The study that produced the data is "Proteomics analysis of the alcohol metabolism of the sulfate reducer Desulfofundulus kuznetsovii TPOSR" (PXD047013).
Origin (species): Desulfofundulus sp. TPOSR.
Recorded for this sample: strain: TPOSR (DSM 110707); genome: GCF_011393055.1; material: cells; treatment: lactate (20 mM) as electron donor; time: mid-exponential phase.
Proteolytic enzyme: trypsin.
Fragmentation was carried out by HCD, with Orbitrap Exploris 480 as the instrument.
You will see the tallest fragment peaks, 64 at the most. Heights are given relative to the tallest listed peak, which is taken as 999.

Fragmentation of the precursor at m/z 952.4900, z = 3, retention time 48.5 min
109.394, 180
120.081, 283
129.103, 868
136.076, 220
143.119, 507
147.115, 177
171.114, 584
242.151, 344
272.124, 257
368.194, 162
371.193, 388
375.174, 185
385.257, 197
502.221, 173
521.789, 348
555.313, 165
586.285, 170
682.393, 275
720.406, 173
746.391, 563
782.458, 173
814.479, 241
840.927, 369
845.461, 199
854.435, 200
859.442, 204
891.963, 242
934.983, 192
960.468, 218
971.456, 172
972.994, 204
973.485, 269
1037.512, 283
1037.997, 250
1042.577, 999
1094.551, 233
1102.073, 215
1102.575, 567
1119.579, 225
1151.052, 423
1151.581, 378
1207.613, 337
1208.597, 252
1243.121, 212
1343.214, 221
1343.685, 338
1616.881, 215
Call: none found
Neutral mass: 2854.448 Da